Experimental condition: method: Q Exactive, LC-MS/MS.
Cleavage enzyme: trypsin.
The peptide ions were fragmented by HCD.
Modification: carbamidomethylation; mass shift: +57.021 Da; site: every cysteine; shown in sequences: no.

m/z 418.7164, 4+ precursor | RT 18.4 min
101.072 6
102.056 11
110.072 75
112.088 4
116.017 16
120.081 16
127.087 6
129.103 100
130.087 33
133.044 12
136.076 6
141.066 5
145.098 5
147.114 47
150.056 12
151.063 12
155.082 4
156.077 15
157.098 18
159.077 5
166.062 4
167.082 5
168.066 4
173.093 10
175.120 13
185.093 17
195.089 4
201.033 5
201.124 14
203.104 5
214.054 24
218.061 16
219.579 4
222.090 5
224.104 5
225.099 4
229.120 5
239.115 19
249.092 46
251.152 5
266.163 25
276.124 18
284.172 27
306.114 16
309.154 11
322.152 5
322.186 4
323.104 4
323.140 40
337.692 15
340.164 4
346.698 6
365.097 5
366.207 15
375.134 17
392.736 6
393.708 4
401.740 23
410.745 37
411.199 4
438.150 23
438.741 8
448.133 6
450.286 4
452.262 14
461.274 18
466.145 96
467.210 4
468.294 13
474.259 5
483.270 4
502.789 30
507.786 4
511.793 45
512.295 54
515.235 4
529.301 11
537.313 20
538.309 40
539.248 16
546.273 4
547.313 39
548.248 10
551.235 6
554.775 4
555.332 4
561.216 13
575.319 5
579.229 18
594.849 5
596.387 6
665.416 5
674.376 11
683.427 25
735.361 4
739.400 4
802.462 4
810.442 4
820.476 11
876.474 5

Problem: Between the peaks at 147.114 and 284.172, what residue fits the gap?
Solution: They sit 137.058 apart, and that matches histidine (H) (residue mass 137.059).

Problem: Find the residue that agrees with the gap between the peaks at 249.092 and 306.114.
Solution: gap=57.022; residue=glycine (G); residue mass=57.021

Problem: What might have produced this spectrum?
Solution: TM(ox)GCLATTHSKAIHK
Chance of being right: 99%

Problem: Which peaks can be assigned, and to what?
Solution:
m/z 147.114: y1
m/z 284.172: y2
m/z 468.294: y4
m/z 596.387: y5
m/z 683.427: y6
m/z 820.476: y7
m/z 410.745: y7(2+)
m/z 461.274: y8(2+)
m/z 511.793: y9(2+)
m/z 547.313: y10(2+)
m/z 249.092: b2
m/z 306.114: b3
m/z 466.145: b4
m/z 579.229: b5
m/z 129.103: y1-H2O
m/z 130.087: y1-NH3
m/z 266.163: y2-H2O
m/z 450.286: y4-H2O
m/z 665.416: y6-H2O
m/z 401.740: y7-H2O(2+)
m/z 452.262: y8-H2O(2+)
m/z 502.789: y9-H2O(2+)
m/z 538.309: y10-H2O(2+)
m/z 594.849: y11-H2O(2+)
m/z 185.093: b2-CH4SO
m/z 448.133: b4-H2O
m/z 561.216: b5-H2O
m/z 438.150: a4
m/z 551.235: a5
m/z 145.098: AT-CO internal
m/z 155.082: AT-H2O internal
m/z 173.093: AT internal
m/z 203.104: TT internal
m/z 218.061: GC internal
m/z 225.099: HS internal
m/z 239.115: TH internal
m/z 251.152: IH internal
m/z 322.152: TTH-H2O internal
m/z 322.186: AIH internal
m/z 340.164: TTH internal
m/z 365.097: M(ox)GC internal
m/z 411.199: ATTH internal
m/z 110.072: immonium H
m/z 133.044: immonium C(cam)
m/z 512.295: y9(2+) iso1